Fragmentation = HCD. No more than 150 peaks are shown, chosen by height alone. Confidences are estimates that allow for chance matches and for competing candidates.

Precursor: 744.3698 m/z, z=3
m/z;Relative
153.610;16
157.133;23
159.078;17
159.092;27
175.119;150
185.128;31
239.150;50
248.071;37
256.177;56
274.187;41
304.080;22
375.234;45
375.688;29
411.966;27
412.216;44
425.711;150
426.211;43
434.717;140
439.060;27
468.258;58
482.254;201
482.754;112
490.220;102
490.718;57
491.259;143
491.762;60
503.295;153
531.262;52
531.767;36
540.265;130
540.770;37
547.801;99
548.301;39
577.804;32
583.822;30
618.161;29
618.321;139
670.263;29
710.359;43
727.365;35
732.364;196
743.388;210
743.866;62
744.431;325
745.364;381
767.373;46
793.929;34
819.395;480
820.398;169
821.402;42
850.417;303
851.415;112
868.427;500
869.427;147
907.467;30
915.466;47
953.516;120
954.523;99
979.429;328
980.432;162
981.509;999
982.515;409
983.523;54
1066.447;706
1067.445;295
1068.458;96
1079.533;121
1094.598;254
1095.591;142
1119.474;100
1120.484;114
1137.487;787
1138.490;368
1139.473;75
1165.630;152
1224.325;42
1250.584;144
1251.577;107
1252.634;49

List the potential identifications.
VRPNQDGTLIASC[+57.0215]SNDQTVR [strong]

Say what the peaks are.
157.133 int. IA-CO, 159.078 int. GT, 175.119 y1, 185.128 int. IA, 239.150 b2-NH3, 248.071 int. SC[+57.0215], 256.177 b2, 274.187 y2, 375.234 y3, 425.711 b8-H2O 2+, 426.211 b8-H2O 2+ isotope, 434.717 b8 2+, 482.254 b9-H2O 2+, 482.754 b9-H2O 2+ isotope, 490.220 y8 2+, 490.718 y8 2+ isotope, 491.259 b9 2+, 491.762 b9 2+ isotope, 503.295 y4, 547.801 b10 2+, 548.301 b10 2+ isotope, 618.321 y5, 710.359 b6, 732.364 y6, 767.373 b7, 819.395 y7, 820.398 y7 isotope, 821.402 y7 2nd isotope, 850.417 b8-H2O, 851.415 b8-H2O isotope, 868.427 b8, 869.427 b8 isotope, 953.516 a9, 954.523 a9 isotope, 979.429 y8, 980.432 y8 isotope, 981.509 b9, 982.515 b9 isotope, 983.523 b9 2nd isotope, 1094.598 b10, 1119.474 y10-H2O, 1120.484 y10-H2O isotope, 1137.487 y10, 1138.490 y10 isotope, 1165.630 b11, 1250.584 y11, 1251.577 y11 isotope

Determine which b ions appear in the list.
b2, b6, b7, b8, b9, b10 and b11.

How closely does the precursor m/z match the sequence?
The error is +5.2 ppm relative to the theoretical m/z of 744.3660.

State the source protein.
Platelet-activating factor acetylhydrolase IB subunit beta (PAFAH1B1, P43034), residues 240 to 259.